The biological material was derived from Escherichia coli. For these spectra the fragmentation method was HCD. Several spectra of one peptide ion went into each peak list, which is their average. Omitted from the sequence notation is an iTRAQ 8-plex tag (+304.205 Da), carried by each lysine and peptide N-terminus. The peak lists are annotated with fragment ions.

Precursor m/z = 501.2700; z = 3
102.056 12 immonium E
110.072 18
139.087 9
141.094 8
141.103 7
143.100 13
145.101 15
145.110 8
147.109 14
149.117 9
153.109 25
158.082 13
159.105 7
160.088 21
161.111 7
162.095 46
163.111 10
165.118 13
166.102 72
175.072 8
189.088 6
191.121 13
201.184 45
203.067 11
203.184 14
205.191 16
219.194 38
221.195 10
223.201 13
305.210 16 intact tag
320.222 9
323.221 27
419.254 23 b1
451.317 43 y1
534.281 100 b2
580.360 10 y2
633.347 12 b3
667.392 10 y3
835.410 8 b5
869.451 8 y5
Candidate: NDVSDSEK - 99%
Monoisotopic mass: 1500.7881 Da | Share of listed intensity explained: 31% | Backbone bonds with an ion: 6 of 7 | Taxon: Escherichia coli | Order not shown by the fragments: S4-D5